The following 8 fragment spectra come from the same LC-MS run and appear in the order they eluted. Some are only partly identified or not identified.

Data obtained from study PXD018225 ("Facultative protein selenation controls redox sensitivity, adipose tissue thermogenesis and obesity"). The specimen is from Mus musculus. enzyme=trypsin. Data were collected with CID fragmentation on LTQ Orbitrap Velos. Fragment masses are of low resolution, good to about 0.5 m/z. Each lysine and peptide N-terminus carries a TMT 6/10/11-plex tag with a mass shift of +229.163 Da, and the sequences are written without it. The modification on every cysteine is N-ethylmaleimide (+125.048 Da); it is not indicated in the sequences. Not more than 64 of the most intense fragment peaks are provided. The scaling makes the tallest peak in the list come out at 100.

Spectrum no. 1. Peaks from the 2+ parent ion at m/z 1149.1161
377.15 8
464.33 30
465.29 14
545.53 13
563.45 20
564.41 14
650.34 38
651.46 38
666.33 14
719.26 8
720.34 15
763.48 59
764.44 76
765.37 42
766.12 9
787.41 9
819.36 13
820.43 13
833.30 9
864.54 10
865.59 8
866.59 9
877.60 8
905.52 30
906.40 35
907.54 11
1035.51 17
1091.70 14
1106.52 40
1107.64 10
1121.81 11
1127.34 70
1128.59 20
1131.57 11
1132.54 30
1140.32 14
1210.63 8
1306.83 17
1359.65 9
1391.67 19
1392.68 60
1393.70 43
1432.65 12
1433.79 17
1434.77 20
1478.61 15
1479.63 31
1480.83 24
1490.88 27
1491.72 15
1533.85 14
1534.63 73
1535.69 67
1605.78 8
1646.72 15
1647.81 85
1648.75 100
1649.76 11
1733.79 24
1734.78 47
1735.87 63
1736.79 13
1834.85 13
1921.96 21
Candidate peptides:
1) FSVSPASPSSQQTPPPVTPR with an M+1 precursor (confidence 80%)
2) FSVSPASPSSQQ(+0.98)TPPPVTPR (confidence 5%)
Protein match: Dedicator of cytokinesis protein 1 (Dock1, Q8BUR4)
Position in protein: 1755-1774
Peak labels for the leading candidate: 377.15: b1, 464.33: b2, 563.45: b3, 650.34: b4, 666.33: y6, 763.48: y7, 864.54: y8, 877.60: a7, 905.52: b7, 1391.67: y13, 1432.65: b12, 1533.85: b13, 1733.79: y17

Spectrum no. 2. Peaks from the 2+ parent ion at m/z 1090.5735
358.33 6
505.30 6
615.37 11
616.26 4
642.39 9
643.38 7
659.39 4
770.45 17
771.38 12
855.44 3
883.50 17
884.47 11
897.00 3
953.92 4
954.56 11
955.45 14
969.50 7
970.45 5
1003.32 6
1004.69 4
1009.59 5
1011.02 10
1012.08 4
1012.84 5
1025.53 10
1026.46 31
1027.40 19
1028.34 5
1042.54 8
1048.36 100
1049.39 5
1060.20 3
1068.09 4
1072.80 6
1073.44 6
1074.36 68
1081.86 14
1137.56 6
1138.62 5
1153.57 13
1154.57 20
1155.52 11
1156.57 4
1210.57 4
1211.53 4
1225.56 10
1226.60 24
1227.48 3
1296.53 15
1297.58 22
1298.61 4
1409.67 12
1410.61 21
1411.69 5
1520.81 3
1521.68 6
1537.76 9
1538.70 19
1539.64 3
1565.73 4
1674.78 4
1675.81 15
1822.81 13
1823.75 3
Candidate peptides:
1) QFHQLAAQGPQECLVR with an M+1 precursor (confidence 98%)
Protein match: Dysferlin (Dysf, Q9ESD7)
Position in protein: 1576-1591
Peak labels: 358.33: b1, 505.30: b2, 615.37: y4, 616.26: y4 iso1, 642.39: b3, 770.45: b4, 883.50: b5, 884.47: b5 iso1, 897.00: b13(2+), 954.56: b6, 969.50: y7, 970.45: y7 iso1, 1009.59: y8-NH3, 1025.53: b7, 1026.46: y8, 1027.40: y8 iso1, 1081.86: precursor-NH3(2+), 1137.56: y9-NH3, 1138.62: y9-NH3 iso1, 1153.57: b8, 1154.57: y9, 1155.52: y9 iso1, 1210.57: b9, 1211.53: b9 iso1, 1225.56: y10, 1296.53: y11, 1409.67: y12, 1520.81: y13-NH3, 1537.76: y13, 1674.78: y14

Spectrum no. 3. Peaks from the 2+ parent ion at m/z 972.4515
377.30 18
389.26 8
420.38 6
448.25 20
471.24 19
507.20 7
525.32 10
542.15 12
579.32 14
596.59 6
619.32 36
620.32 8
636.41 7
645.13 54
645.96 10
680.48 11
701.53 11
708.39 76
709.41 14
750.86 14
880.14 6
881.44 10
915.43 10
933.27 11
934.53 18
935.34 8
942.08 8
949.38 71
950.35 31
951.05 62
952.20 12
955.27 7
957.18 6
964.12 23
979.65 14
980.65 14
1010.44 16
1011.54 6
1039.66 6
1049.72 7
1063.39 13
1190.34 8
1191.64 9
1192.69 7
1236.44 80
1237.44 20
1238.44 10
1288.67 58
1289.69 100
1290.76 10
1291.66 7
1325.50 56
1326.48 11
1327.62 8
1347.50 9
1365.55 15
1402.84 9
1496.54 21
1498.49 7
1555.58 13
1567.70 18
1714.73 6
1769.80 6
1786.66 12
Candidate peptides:
1) FAMEPEEFDS(+27.99)DTLR (confidence 85%)
Protein match: Protein disulfide-isomerase A4 (Pdia4, P08003)
Position in protein: 479-492
Peak labels: 377.30: b1, 389.26: y3, 420.38: a2, 448.25: b2, 579.32: b3, 619.32: y5, 620.32: y5 iso1, 708.39: b4, 709.41: b4 iso1, 881.44: y7, 934.53: b6, 935.34: b6 iso1, 1010.44: y8, 1011.54: y8 iso1, 1063.39: b7, 1236.44: y10, 1237.44: y10 iso1, 1325.50: b9, 1326.48: b9 iso1, 1347.50: y11-H2O, 1365.55: y11, 1496.54: y12, 1555.58: b11, 1567.70: y13, 1769.80: b13

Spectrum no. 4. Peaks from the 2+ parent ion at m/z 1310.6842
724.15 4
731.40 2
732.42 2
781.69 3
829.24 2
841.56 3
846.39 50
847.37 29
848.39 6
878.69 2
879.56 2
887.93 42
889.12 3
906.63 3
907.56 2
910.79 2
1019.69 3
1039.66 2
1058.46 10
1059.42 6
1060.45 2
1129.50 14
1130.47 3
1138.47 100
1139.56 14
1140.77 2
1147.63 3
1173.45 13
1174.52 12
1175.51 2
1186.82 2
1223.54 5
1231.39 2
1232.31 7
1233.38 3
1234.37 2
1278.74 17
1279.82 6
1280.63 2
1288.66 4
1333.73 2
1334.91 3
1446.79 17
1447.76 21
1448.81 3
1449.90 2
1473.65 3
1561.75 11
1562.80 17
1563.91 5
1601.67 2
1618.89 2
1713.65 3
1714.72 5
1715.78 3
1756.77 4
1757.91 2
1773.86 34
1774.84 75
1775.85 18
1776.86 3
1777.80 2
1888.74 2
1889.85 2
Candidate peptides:
1) DPTGMDPDDIWQ(+0.98)LSSSLKR (confidence 80%)
2) DPTGMDPDDIWQLSSSLKR with an M+1 precursor (confidence 5%)
Protein match: Signal peptidase complex subunit 2 (Spcs2, Q9CYN2)
Position in protein: 147-165
Peak labels for the leading candidate: 731.40: b5, 732.42: y4, 846.39: b6, 847.37: b6 iso1, 887.93: y13(2+), 906.63: y6, 1019.69: y7, 1058.46: b8, 1059.42: b8 iso1, 1129.50: y18-H2O(2+), 1138.47: y18(2+), 1173.45: b9, 1174.52: b9 iso1, 1447.76: y10, 1448.81: y10 iso1, 1562.80: y11, 1563.91: y11 iso1, 1601.67: b12, 1714.72: b13, 1715.78: b13 iso1, 1774.84: y13, 1775.85: y13 iso1, 1888.74: b15

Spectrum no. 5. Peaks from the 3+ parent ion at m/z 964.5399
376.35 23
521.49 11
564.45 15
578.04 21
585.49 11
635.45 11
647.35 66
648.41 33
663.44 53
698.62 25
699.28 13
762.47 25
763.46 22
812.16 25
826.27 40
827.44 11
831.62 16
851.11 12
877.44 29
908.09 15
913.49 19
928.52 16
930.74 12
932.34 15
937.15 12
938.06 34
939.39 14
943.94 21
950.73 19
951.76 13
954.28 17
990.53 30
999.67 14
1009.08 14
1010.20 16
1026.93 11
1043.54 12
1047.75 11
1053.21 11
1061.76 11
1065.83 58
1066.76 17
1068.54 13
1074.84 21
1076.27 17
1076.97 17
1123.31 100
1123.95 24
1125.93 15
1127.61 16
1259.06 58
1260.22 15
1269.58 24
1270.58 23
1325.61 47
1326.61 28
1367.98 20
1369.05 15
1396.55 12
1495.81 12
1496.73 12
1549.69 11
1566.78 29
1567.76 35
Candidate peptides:
1) IQNLQSQIDLLAPTHLDN(+0.98)GVDK (confidence 98%)
Protein match: Angiopoietin-related protein 4 (Angptl4, Q9Z1P8)
Position in protein: 141-162
Peak labels: 376.35: y1, 564.45: y8(2+), 585.49: b3, 647.35: y4, 648.41: y4 iso1, 663.44: y10(2+), 699.28: y11(2+), 762.47: y5, 812.16: y13(2+), 826.27: b5, 827.44: b5 iso1, 877.44: y6, 913.49: b6, 990.53: y7, 1065.83: b17(2+), 1123.31: b18(2+), 1127.61: y8, 1259.06: b21(2+), 1269.58: b9, 1270.58: b9 iso1, 1325.61: y10, 1326.61: y10 iso1, 1396.55: y11, 1495.81: b11, 1496.73: b11 iso1, 1566.78: b12, 1567.76: b12 iso1

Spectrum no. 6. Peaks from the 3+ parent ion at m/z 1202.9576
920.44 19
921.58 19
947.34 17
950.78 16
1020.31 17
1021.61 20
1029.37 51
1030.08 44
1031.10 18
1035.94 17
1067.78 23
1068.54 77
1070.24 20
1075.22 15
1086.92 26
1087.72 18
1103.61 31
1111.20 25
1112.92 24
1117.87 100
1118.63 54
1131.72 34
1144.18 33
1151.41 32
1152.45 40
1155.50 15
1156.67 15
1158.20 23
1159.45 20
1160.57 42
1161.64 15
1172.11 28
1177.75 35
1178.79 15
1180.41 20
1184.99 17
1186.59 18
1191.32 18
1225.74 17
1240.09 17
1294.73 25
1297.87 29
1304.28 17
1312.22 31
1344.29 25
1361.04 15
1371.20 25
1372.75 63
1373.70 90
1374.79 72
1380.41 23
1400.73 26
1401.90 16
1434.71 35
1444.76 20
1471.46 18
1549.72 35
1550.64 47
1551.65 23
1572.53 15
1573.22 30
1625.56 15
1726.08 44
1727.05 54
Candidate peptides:
1) GSN(+0.98)TCELVFEDCKVPAANVLSQESK (confidence 55%)
Peak labels: 920.44: y6, 947.34: b6, 1029.37: y14(2+), 1068.54: b13(2+), 1086.92: y15(2+), 1117.87: b14(2+), 1151.41: y16(2+), 1186.59: y9-H2O, 1294.73: b18(2+), 1344.29: b19(2+), 1372.75: y11, 1400.73: b20(2+), 1550.64: b11, 1551.65: b11 iso1, 1573.22: b23(2+)

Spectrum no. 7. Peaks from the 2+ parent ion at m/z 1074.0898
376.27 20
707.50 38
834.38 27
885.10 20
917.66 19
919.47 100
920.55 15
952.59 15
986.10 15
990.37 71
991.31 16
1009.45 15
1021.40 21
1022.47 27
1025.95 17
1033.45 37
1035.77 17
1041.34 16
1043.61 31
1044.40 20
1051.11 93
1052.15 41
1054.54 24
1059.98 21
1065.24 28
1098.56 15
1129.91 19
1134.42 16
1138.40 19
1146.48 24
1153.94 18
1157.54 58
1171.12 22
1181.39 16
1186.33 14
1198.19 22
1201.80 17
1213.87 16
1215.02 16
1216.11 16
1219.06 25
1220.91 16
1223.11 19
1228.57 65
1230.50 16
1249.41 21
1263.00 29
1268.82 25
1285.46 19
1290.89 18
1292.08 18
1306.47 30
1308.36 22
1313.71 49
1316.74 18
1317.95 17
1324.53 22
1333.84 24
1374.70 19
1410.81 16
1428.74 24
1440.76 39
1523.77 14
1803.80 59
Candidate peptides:
1) NPFMS(+27.99)PLLAPDSMLK (confidence 90%)
Protein match: Hormone-sensitive lipase (Lipe, P54310)
Position in protein: 667-681
Peak labels: 376.27: y1, 707.50: y4, 834.38: b5, 919.47: y6, 920.55: y6 iso1, 990.37: y7, 991.31: y7 iso1, 1065.24: precursor-H2O(2+), 1157.54: b8, 1228.57: b9, 1313.71: y10, 1428.74: y11, 1440.76: b11, 1803.80: y14

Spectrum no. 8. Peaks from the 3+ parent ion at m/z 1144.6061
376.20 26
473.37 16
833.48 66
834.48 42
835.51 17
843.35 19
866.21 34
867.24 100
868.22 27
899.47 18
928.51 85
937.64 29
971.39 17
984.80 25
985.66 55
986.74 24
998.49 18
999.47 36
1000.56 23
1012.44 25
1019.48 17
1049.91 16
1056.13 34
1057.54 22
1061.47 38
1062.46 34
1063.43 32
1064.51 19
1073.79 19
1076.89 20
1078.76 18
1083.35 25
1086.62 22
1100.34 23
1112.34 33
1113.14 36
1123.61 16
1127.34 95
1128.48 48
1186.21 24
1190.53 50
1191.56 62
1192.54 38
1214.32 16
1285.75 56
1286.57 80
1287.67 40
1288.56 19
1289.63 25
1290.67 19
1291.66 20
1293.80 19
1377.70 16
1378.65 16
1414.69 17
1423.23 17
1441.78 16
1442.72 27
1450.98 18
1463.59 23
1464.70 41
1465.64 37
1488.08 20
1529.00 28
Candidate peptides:
1) VAEQLEVGMVGVN(+0.98)EGLISSVECPFGGVK (confidence 60%)
2) VAEQ(+0.98)LEVGMVGVNEGLISSVECPFGGVK (confidence 5%)
Peak labels for the leading candidate: 376.20: y1, 833.48: y6, 834.48: y6 iso1, 843.35: b14(2+), 899.47: b6, 928.51: b16(2+), 998.49: b7, 1019.48: b18-H2O(2+), 1061.47: y7, 1123.61: y19(2+), 1186.21: b21(2+), 1190.53: y8, 1285.75: b10, 1289.63: y9, 1290.67: y9 iso1, 1441.78: b12, 1450.98: b25(2+), 1463.59: y11, 1529.00: b27(2+)